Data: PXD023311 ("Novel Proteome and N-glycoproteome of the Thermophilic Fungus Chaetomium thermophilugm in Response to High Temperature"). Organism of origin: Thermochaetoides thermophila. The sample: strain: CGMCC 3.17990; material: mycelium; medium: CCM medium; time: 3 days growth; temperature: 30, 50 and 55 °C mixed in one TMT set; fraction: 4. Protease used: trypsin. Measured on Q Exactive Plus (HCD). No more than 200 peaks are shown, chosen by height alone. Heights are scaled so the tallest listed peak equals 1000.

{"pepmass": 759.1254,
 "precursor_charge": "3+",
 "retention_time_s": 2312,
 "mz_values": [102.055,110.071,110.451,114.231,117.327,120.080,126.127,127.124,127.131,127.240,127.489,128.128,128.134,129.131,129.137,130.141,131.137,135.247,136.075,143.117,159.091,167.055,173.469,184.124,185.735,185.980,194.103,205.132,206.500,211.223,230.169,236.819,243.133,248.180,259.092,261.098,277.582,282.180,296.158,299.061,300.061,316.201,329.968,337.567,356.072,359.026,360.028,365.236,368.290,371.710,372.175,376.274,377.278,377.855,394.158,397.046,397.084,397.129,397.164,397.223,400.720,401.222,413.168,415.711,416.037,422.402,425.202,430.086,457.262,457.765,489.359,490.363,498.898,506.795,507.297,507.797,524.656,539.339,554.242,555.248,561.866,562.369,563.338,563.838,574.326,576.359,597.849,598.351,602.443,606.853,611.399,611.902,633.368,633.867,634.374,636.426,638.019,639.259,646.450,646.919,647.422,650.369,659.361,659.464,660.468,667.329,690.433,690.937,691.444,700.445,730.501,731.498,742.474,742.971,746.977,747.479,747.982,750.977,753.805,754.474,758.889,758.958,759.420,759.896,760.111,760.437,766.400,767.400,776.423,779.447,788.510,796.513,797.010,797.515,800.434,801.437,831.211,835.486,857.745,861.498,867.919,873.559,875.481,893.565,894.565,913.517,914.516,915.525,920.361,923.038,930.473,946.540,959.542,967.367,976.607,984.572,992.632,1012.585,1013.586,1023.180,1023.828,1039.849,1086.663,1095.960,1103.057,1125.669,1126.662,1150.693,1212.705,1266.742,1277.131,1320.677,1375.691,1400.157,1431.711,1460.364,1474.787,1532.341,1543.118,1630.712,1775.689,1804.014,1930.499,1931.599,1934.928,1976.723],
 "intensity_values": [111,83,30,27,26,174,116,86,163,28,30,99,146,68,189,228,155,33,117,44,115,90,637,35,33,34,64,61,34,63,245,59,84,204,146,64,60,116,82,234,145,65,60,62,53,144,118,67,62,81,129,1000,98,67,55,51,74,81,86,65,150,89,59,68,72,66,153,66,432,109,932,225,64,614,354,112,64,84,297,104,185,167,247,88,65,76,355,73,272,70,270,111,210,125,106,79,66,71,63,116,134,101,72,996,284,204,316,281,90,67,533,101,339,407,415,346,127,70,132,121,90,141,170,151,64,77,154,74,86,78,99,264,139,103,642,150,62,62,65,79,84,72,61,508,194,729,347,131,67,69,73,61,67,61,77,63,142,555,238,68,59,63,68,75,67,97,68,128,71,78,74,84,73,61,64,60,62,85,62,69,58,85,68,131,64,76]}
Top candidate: (tmt)-QALEELVISAVYAGLIK(tmt) (prob. 99%)
Chemical formula: C100[13C]8H181N21[15N]2O29 | Share of listed intensity explained: 37% | Source protein: Putative COP9 signalosome protein (CTHT_0059120, G0SD66) | Residues: 130-146 | Taxon: Chaetomium thermophilum | Observed mass: 2274.354 Da | Residues whose order the peaks leave open: Q1-E5
Annotation:
102.06,imm E
126.13,reporter
127.12,reporter
127.13,reporter
128.13,reporter
128.13,reporter
129.13,reporter
129.14,reporter
130.14,reporter
131.14,reporter
136.08,imm Y
230.17,whole tag
372.18,int LEE
376.27,y1
377.28,y1 isotope
489.36,y2
490.36,y2 isotope
602.44,y3
659.46,y4
660.47,y4 isotope
730.50,y5
731.50,y5 isotope
800.43,b5
801.44,b5 isotope
893.57,y6
894.57,y6 isotope
913.52,b6
914.52,b6 isotope
915.53,b6 2nd isotope
992.63,y7
1012.59,b7
1013.59,b7 isotope
1125.67,b8
1150.69,y9
1212.71,b9